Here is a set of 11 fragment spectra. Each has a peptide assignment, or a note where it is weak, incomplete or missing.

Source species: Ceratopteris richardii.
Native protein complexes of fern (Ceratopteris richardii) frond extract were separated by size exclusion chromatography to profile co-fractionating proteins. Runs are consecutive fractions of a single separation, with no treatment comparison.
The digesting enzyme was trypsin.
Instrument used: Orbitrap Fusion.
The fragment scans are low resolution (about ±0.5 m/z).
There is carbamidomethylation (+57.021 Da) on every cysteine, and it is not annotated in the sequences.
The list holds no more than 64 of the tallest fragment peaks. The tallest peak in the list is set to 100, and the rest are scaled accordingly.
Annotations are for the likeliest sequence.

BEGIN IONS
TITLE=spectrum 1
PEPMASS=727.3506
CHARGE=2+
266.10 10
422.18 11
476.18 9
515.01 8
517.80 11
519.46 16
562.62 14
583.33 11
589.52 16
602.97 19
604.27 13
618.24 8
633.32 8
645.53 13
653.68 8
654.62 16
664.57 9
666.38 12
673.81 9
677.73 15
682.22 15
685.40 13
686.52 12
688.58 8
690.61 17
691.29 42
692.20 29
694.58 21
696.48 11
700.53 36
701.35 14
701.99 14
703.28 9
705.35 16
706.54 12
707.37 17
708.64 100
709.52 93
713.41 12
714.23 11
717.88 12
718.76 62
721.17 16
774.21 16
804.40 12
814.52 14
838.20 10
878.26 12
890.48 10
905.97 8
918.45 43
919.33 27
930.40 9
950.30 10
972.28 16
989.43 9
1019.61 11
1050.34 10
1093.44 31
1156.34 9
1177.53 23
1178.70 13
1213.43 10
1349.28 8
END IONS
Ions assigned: y4 519.46 | y6 +DG 691.29 | y7 +L 804.40 | y8 +N 918.45 | y9 +A 989.43 | y11 +ST 1177.53 | y11 2+ 589.52 | b8 878.26 | b6-NH3 633.32 | precursor-H2O 2+ 718.76 | y8 13C 919.33 | y11 13C 1178.70
Ranked matches:
- YISTANLDGTDQR, confident, 99%
Source protein: Proteasome assembly chaperone 2 (KP509_11G058700, A0A8T2TPS2)
Residues: 138-150
Protein's organism: Ceratopteris richardii

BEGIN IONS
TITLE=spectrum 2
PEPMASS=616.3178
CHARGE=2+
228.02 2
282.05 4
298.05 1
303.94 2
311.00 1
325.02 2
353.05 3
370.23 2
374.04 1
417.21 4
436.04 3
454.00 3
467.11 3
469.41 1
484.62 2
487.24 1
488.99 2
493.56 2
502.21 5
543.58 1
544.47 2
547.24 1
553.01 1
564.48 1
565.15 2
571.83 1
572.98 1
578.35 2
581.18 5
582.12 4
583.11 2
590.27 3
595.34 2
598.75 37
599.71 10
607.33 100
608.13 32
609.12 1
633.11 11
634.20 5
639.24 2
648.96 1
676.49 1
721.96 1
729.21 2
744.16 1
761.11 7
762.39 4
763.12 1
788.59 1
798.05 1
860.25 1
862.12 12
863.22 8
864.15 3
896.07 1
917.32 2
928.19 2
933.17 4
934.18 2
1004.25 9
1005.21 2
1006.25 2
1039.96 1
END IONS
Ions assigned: y3 +IER 417.21 | y5 +SE 633.11 | y6 +Q 761.11 | y7 +T 862.12 | y8 +A 933.17 | y8 2+ 467.11 | y9 +A 1004.25 | y9-H2O 2+ 493.56 | b3-NH3 282.05 | b4-NH3 353.05 | b5-NH3 454.00 | b6-H2O 581.18 | precursor-H2O 2+ 607.33 | y5 13C 634.20 | y7 13C 863.22 | y8 13C 934.18 | y9 13C 1005.21
Ranked matches:
- QVAATQSEIER, confident, 99%
Source protein: Uncharacterized protein (KP509_07G019100, A0A8T2UCG8)
Residues: 2393-2403
Protein's organism: Ceratopteris richardii

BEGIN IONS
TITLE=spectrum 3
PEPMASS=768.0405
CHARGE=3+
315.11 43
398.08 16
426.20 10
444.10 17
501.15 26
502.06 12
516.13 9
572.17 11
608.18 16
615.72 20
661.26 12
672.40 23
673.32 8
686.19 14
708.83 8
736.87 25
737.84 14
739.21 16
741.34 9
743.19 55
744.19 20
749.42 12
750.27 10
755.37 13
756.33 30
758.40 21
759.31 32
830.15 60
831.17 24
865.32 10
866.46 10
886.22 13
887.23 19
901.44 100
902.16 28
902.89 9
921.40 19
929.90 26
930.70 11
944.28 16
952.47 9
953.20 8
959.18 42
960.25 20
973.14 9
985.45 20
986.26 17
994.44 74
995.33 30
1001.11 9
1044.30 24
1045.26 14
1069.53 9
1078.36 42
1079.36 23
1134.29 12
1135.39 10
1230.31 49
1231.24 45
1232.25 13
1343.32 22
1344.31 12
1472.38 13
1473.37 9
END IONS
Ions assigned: y3 +PAK 315.11 | y4 +E 444.10 | y5 +G 501.15 | y6 +A 572.17 | y7 +N 686.19 | y8 +G 743.19 | y9 +S 830.15 | y10 +E 959.18 | y15 2+ 708.83 | y19 2+ 953.20 | b4 398.08 | b6 +PI 608.18 | b7 +M[+15.9949] 755.37 | b8 +M 886.22 | b9 +S 973.14 | b10 +A 1044.30 | b12 +GE 1230.31 | b12 2+ 615.72 | b13 +L 1343.32 | b13 2+ 672.40 | b14 +E 1472.38 | b14 2+ 736.87 | b18 2+ 901.44 | b19 2+ +G 929.90 | b20 2+ +E 994.44 | b22 2+ +PA 1078.36 | b20-H2O 2+ 985.45 | b22-H2O 2+ 1069.53 | y8 13C 744.19 | y9 13C 831.17 | y10 13C 960.25 | b10 13C 1045.26 | b12 13C 1231.24 | b13 13C 1344.31 | b14 13C 1473.37
Ranked matches:
- LGINPIM[+15.9949]MSAGELESGNAGEPAK, likely, 70%
- LGINPIMM[+15.9949]SAGELESGNAGEPAK, unlikely, 30%
These differ only in where the modification sits.

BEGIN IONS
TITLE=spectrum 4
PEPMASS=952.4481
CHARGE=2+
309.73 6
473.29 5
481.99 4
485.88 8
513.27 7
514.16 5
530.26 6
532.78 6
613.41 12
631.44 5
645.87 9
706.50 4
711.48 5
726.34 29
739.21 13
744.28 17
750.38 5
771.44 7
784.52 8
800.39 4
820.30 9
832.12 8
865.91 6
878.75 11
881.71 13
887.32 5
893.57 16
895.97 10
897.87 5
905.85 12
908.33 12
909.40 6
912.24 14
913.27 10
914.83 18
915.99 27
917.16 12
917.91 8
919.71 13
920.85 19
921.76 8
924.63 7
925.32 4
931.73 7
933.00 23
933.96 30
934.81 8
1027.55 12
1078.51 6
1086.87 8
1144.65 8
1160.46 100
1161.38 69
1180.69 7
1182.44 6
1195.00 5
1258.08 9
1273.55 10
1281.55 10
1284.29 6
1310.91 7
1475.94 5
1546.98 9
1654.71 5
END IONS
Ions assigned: y4 473.29 | y11 1160.46 | y12 +L 1273.55 | b6 631.44 | b7 +L 744.28 | b10 +PGE 1027.55 | b6-H2O 613.41 | b7-H2O 726.34 | y11 13C 1161.38
Ranked matches:
- TVSDDLLPGETESSSNPR, probable, 90%
Source protein: MAR-binding filament-like protein 1-1 (KP509_13G008800, A0A8T2TB78)
Residues: 154-171
Protein's organism: Ceratopteris richardii

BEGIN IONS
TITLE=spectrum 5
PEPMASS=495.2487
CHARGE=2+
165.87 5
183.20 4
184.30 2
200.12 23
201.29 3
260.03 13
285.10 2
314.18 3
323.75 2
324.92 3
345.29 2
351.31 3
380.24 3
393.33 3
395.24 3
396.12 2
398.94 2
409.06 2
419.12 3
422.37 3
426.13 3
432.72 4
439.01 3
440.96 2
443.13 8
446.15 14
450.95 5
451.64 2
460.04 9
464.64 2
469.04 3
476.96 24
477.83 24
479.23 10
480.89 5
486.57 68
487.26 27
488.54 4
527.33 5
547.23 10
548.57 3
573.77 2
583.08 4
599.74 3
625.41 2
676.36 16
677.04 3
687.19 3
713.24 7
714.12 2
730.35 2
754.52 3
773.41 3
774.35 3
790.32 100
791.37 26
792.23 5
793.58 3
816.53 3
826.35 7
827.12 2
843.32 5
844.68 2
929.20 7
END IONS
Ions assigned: y2 +IK 260.03 | y4 +GE 446.15 | y5 +T 547.23 | y6 +E 676.36 | y7 +N 790.32 | y8 2+ +Q 460.04 | b2 +AQ 200.12 | b3 +N 314.18 | b4 +E 443.13 | b7 +TGE 730.35 | b8 +I 843.32 | b4-NH3 426.13 | b7-NH3 713.24 | b8-NH3 826.35 | precursor-H2O 2+ 486.57 | b7-NH3 13C 714.12 | y7 13C 791.37
Ranked matches:
- AQNETGEIK, confident, 99%

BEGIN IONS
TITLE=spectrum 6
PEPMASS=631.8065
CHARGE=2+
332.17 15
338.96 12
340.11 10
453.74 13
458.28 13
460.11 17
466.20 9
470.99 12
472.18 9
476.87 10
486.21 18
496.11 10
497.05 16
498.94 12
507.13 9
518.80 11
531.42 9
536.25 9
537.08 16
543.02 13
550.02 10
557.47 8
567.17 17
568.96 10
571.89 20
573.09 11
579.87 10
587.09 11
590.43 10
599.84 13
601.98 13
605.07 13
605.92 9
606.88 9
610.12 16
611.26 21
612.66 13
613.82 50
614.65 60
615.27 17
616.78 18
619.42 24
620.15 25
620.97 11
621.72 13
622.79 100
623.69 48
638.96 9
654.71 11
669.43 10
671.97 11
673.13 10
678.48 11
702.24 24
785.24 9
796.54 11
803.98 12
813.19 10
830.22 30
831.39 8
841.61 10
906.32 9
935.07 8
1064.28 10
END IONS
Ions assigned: y3 +NAK 332.17 | y4 +Q 460.11 | y6 +EL 702.24 | y7 +Q 830.22 | b5-H2O 543.02 | b7-H2O 785.24 | precursor-H2O 2+ 622.79 | y7 13C 831.39
Ranked matches:
- ETAMQELQNAK, confident, 99%
Source protein: alpha-amylase (KP509_06G047800, A0A8T2USF4)
Residues: 184-194
Protein's organism: Ceratopteris richardii

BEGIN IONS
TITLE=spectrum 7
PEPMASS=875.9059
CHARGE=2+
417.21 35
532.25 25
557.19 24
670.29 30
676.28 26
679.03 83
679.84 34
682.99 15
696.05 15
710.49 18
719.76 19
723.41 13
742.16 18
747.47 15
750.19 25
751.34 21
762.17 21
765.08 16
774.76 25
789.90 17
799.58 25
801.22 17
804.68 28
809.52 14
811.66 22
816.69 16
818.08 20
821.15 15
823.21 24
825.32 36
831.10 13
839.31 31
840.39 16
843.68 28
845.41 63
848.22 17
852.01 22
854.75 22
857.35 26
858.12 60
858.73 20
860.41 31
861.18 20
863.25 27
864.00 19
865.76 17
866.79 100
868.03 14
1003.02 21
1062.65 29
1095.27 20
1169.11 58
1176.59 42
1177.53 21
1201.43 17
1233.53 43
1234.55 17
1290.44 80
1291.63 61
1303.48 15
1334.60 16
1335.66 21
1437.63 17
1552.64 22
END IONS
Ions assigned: y4 417.21 | y5 +D 532.25 | y6 +F 679.03 | y7 +A 750.19 | y8 +L 863.25 | y11 +PES 1176.59 | y12 +G 1233.53 | y13 +G 1290.44 | y14 +F 1437.63 | y15 +D 1552.64 | y16 2+ +P 825.32 | b8 801.22 | b13 1334.60 | b6-H2O 557.19 | b12-H2O 1201.43 | precursor-H2O 2+ 866.79 | y6 13C 679.84 | y11 13C 1177.53 | y12 13C 1234.55 | y13 13C 1291.63
Ranked matches:
- TPDFGGPESLAFDGQGR, confident, 99%
Source protein: Strictosidine synthase conserved region domain-containing protein (KP509_08G044100, A0A8T2UFY0)
Residues: 67-83
Protein's organism: Ceratopteris richardii

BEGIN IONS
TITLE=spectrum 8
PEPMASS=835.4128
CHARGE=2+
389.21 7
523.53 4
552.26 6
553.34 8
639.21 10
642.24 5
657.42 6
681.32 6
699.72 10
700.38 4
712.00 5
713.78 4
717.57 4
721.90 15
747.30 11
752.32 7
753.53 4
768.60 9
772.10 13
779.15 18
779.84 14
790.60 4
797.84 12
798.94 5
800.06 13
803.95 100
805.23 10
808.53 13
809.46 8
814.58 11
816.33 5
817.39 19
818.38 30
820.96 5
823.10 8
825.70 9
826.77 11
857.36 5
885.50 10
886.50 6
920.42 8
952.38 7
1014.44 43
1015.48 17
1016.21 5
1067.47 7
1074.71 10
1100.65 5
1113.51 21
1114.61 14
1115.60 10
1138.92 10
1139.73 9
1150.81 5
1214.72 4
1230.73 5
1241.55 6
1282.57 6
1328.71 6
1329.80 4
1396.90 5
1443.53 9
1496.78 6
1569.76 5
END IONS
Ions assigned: y3 +TLR 389.21 | y4 +Y 552.26 | y5 +F 699.72 | y6 +D 814.58 | y7 +A 885.50 | y8 +E 1014.44 | y9 +V 1113.51 | y10 +Q 1241.55 | y11 +S 1328.71 | y12 2+ +N 721.90 | y13 2+ +N 779.15 | y5-H2O 681.32 | b6-NH3 639.21 | b10-H2O 1100.65 | precursor-H2O 2+ 826.77 | y7 13C 886.50 | y8 13C 1015.48 | y9 13C 1114.61 | y11 13C 1329.80
Ranked matches:
- LNNSQVEADFYTLR, confident, 99%
Source protein: Acetyl-CoA carboxylase (KP509_39G027900, A0A8T2Q013)
Residues: 625-638
Protein's organism: Ceratopteris richardii

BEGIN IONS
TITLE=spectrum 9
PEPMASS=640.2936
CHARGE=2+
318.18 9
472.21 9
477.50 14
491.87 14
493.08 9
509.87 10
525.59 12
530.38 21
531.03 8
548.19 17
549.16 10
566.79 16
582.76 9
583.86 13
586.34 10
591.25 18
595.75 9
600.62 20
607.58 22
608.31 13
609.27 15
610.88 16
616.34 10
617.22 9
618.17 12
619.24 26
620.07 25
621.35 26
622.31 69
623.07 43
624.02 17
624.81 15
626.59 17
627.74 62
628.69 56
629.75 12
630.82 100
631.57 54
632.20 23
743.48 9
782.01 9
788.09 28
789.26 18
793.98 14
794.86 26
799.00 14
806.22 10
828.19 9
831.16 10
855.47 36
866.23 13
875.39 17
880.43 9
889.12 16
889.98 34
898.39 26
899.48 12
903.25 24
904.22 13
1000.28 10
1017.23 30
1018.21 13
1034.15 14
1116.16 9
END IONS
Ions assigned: y5 616.34 | y7 +GD 788.09 | y8 +D 903.25 | y9 +N 1017.23 | y10 2+ +F 582.76 | b4 491.87 | b9 1034.15 | y9-NH3 1000.28 | b5-H2O 531.03 | b8-NH3 889.12 | precursor-H2O 2+ 630.82 | y7 13C 789.26 | y8 13C 904.22 | y9 13C 1018.21
Ranked matches:
- DFNDGDELQVK, probable, 90%
Source protein: Transmembrane 9 superfamily member (KP509_34G048200, A0A8T2QKX3)
Residues: 34-44
Protein's organism: Ceratopteris richardii

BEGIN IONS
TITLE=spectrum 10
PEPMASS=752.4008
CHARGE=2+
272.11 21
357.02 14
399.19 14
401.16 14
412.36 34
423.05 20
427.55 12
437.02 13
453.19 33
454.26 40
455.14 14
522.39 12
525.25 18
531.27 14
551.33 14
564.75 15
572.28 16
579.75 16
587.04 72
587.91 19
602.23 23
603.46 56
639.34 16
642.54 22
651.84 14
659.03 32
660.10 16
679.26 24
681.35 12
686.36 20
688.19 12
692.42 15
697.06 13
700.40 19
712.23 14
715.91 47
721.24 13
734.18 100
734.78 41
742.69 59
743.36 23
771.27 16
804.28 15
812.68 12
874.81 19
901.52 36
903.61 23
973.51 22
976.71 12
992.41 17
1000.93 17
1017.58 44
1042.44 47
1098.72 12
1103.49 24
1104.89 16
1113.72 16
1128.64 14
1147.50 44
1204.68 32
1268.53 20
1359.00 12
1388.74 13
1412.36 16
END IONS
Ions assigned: y5 531.27 | y9 901.52 | y11 +SD 1103.49 | y12 +T 1204.68 | b4 401.16 | b10 973.51 | b8-H2O 771.27 | a3 272.11 | precursor-H2O 2+ 743.36
Ranked matches:
- IADTSDADAIISALK, probable, 90%
Source protein: Uncharacterized protein (KP509_03G092800, A0A8T2V548)
Residues: 104-118
Protein's organism: Ceratopteris richardii

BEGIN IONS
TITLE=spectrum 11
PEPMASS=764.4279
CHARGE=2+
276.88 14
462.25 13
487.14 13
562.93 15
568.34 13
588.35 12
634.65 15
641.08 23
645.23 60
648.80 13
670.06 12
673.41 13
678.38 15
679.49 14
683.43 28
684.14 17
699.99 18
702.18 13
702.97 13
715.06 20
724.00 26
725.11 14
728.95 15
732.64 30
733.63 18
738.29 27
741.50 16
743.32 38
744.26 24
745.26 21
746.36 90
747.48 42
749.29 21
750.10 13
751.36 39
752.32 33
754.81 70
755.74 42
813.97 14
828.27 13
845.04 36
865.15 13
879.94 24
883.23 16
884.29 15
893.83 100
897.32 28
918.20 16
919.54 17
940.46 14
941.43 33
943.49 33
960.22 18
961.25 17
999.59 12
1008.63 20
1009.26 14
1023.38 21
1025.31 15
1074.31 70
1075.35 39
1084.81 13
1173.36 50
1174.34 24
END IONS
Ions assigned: y5 487.14 | y6 +T 588.35 | y7 +G 645.23 | y9 +TV 845.04 | y10 +D 960.22 | y11 +N 1074.31 | y12 +V 1173.36 | b6 568.34 | b7 +D 683.43 | b9 +TV 883.23 | b10 +G 940.46 | y9-NH3 828.27 | b11-H2O 1023.38 | y11 13C 1075.35 | y12 13C 1174.34
Ranked matches:
- VAALVNDTVGTLAGAR, confident, 99%
Source protein: Phosphotransferase (KP509_28G052900, A0A8T2RC88)
Residues: 225-240
Protein's organism: Ceratopteris richardii